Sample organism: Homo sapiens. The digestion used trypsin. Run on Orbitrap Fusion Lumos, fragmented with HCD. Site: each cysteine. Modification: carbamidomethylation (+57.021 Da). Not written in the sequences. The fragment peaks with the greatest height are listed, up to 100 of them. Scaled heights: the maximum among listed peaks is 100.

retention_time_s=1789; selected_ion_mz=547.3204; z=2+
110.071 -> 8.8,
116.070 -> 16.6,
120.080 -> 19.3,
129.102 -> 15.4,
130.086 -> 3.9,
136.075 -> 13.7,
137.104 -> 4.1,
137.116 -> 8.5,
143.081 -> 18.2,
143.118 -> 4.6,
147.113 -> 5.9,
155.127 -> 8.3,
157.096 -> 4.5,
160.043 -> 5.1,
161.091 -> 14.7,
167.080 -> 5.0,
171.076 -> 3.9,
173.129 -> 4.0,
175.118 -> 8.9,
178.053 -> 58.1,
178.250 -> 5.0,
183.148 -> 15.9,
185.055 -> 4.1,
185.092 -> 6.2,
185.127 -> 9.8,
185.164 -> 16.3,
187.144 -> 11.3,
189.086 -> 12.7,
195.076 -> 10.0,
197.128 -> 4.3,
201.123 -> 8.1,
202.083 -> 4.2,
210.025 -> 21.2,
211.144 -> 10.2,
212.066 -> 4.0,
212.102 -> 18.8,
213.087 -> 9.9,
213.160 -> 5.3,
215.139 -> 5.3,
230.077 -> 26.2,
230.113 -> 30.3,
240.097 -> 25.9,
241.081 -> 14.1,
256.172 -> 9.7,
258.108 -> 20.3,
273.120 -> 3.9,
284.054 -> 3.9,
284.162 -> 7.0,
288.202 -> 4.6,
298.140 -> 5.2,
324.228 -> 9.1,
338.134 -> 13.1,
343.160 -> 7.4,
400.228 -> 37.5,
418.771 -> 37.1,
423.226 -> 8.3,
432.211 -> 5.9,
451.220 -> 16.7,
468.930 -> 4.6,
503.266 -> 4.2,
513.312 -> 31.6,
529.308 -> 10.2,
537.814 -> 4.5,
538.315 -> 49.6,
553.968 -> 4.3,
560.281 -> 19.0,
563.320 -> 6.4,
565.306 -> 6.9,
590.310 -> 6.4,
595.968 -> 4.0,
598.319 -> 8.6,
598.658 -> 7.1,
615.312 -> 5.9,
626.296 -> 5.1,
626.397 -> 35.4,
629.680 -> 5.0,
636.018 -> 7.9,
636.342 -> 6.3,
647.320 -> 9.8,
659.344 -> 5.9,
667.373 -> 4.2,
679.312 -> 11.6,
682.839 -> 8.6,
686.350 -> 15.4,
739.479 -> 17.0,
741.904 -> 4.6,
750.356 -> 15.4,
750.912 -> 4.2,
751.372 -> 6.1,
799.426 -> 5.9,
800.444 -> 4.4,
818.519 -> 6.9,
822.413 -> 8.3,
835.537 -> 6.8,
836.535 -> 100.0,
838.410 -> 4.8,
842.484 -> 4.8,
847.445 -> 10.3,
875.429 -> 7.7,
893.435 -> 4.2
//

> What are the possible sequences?
QEPLLIGSTK[+8.0142]
Reliability: secure

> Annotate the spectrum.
{"155.127": "y1", "256.172": "y2", "400.228": "y4", "513.312": "y5", "626.397": "y6", "739.479": "y7", "836.535": "y8", "418.771": "y8^2", "258.108": "b2", "137.116": "y1-H2O", "818.519": "y8-H2O", "240.097": "b2-H2O", "241.081": "b2-NH3", "338.134": "b3-NH3", "451.220": "b4-NH3", "563.320": "b5-H2O", "230.113": "a2", "538.315": "prec-H2O^2", "324.228": "int PLL"}